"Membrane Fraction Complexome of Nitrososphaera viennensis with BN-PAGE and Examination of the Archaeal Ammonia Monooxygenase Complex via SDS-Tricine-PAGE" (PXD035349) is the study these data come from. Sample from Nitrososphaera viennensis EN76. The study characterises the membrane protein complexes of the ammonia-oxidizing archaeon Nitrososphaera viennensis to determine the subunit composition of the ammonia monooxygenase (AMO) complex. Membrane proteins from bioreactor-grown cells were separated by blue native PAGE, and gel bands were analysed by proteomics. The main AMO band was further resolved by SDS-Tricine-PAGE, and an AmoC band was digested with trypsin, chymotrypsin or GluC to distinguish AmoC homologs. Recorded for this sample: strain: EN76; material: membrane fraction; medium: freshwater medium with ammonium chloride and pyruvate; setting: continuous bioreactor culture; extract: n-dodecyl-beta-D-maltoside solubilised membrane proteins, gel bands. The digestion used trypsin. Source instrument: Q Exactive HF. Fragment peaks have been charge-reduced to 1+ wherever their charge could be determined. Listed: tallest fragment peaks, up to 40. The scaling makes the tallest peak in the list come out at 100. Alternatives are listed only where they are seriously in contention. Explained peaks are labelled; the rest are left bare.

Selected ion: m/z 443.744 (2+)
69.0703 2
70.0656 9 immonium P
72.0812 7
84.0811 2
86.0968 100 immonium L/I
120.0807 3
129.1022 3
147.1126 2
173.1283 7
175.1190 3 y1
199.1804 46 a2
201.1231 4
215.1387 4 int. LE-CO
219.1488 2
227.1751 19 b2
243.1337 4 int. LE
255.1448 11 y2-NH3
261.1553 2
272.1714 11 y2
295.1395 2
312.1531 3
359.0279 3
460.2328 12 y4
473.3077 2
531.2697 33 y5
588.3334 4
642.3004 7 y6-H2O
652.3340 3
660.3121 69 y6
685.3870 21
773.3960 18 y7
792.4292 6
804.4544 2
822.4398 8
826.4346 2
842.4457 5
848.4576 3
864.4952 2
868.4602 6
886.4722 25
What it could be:
1) ILEAGMPR	99%
PTMs: none
Calculated mass: 885.4742 Da
Matched intensity: 73%
From protein: CARDB domain-containing protein (NVIE_028570, A0A060HUM0)
Location: 153-160
Organism: Nitrososphaera viennensis
Measured neutral mass: 885.473 Da